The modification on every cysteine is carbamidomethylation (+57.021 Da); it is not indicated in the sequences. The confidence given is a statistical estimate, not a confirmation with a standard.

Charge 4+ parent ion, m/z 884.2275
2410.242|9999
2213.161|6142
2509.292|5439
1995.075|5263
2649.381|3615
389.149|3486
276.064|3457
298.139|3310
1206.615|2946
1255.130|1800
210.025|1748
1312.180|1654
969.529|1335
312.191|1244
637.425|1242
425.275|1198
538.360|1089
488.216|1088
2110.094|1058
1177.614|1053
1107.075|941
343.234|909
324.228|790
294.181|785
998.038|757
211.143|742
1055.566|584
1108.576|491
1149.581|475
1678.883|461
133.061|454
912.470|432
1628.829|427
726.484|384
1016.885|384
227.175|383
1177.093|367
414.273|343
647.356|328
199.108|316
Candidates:
- DCIVPTLLLVGGWDGPVIDMNKDALDKLAAPVK [probable, 90%]
PTMs: only the fixed ones
Formula: C159H261N39O47S2
Theoretical neutral mass: 3532.8673 Da
Mass error: +3.8 ppm
Explained intensity: 62%
Backbone bonds with an ion: 13 of 32
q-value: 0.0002
Precursor neutral mass: 3532.881 Da
Order not shown by the fragments: D1-C2, P5-L8, L9-V10, G12-W13, P16-D23, A24-D26, K27-A29, P31-K33
Peak labels: y3 (343.23), y4 (414.27), y7 (726.48), y18++ (969.53), y19 (1995.08), y19++ (998.04), y20 (2110.09), y20++ (1055.57), y22++ (1177.09), y23 (2410.24), b2 (276.06), b3 (389.15), b4 (488.22), b8 (912.47), b23 (2509.29), b23++ (1255.13), int PT (199.11), int LL (227.18), int PTL-H2O (294.18), int PTL (312.19), int PTLL (425.28), int PTLLL (538.36), int PTLLLV (637.43)

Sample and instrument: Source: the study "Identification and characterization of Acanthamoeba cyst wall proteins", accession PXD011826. Material from Acanthamoeba castellanii str. Neff was analysed. Experimental condition: strain: Neff; material: purified mature cyst walls. Protease for the digest: trypsin.